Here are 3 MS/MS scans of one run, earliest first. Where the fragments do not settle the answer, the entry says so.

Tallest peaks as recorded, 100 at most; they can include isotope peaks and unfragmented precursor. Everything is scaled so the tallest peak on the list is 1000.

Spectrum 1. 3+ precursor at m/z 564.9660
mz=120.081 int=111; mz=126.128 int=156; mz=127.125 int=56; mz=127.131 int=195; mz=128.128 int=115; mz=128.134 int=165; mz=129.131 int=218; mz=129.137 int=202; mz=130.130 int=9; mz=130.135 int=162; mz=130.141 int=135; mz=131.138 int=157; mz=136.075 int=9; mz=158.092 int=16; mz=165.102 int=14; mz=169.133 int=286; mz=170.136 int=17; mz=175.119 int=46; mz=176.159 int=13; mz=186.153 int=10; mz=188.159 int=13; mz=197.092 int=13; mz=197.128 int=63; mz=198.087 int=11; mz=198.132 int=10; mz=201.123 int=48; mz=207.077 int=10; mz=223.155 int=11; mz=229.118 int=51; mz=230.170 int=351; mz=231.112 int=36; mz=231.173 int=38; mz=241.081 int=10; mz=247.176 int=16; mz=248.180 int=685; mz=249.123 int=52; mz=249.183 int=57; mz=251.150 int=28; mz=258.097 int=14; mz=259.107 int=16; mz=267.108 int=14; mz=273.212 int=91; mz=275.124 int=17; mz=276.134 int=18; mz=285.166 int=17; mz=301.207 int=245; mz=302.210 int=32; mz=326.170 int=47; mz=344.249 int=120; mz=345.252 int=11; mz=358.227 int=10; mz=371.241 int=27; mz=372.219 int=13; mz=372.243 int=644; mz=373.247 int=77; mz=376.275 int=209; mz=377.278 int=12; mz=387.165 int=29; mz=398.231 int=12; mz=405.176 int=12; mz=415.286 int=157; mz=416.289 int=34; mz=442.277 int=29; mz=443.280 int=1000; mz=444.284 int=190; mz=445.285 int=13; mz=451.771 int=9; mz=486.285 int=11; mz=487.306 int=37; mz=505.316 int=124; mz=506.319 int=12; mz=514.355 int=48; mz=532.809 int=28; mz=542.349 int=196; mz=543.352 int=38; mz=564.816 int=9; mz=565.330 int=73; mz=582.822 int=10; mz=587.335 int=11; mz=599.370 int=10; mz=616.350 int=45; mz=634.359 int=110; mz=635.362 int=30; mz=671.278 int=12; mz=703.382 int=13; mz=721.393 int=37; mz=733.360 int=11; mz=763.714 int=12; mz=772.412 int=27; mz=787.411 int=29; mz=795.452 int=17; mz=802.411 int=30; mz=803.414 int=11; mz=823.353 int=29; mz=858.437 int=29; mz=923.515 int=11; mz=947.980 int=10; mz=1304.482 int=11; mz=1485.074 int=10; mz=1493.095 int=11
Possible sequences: unidentified
Observed mass: 1691.876 Da

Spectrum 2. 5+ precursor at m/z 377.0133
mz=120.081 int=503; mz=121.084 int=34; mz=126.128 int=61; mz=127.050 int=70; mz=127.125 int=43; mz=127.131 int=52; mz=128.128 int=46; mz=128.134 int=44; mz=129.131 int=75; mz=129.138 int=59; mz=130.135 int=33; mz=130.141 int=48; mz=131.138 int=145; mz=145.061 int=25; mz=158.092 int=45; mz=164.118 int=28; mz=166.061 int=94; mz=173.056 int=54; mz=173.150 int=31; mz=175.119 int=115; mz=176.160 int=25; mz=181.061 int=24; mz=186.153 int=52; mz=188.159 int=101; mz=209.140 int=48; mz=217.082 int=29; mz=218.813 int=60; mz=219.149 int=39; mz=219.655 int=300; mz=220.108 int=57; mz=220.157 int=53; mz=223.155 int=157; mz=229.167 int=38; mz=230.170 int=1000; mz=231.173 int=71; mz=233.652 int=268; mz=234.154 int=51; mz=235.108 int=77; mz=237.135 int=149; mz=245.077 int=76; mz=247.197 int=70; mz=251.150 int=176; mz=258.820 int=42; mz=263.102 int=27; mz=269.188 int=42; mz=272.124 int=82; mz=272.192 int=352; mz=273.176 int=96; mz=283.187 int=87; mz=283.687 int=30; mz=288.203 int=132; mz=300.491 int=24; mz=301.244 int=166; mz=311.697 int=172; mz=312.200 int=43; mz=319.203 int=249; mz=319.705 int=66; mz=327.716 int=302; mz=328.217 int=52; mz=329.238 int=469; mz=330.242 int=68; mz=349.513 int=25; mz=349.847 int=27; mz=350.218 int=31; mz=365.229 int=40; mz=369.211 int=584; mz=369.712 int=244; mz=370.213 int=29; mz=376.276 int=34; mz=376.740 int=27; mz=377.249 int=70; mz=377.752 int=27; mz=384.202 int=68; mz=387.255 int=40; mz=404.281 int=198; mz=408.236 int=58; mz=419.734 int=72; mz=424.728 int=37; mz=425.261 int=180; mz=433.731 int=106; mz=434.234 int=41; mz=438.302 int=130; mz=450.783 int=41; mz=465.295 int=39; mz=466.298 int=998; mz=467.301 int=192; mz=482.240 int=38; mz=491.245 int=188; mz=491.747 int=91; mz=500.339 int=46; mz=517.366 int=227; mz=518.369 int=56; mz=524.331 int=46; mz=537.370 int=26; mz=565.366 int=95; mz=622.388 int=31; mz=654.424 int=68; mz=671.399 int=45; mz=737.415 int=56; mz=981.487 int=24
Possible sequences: no reliable match
Observed mass: 1880.030 Da

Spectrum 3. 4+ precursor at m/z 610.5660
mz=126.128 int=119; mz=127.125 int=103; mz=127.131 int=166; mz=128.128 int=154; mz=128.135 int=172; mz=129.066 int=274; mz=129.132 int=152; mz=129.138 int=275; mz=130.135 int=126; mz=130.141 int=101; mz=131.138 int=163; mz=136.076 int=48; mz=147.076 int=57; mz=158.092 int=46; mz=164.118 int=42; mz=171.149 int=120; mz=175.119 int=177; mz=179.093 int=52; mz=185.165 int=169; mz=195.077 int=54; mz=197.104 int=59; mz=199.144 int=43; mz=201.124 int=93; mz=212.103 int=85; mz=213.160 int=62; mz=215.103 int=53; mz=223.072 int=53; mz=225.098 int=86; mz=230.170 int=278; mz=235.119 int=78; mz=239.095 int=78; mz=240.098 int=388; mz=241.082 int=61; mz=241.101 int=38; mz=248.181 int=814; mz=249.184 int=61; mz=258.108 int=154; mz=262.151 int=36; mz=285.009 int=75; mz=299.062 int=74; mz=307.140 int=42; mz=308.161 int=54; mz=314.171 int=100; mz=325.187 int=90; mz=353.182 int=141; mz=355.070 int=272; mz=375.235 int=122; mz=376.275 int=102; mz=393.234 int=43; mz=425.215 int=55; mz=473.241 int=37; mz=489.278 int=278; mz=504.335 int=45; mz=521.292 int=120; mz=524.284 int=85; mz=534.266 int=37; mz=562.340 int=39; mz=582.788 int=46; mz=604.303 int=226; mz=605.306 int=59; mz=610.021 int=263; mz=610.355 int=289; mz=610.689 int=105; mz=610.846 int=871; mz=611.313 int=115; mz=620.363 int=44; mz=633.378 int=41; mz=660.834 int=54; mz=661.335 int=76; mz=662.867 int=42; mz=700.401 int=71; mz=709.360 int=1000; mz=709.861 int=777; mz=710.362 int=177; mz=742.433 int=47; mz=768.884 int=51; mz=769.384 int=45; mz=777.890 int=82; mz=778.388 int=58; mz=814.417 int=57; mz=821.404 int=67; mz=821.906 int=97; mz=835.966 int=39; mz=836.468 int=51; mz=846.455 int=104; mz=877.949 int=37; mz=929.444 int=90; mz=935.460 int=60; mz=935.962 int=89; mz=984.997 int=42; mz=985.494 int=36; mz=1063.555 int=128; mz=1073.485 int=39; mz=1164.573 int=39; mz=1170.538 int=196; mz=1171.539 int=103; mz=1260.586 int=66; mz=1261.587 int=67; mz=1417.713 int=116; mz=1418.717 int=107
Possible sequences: unidentified
Observed mass: 2438.235 Da

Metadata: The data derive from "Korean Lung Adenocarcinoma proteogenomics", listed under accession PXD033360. The material is from Homo sapiens. Conditions of this sample: material: lung tissue; clinical group: never-smoker lung adenocarcinoma without EGFR or ALK alteration; extract: tryptic peptides, high-pH reversed-phase fraction, global proteome; fraction: 13. For digestion, trypsin was used. Acquisition: HCD on Q Exactive.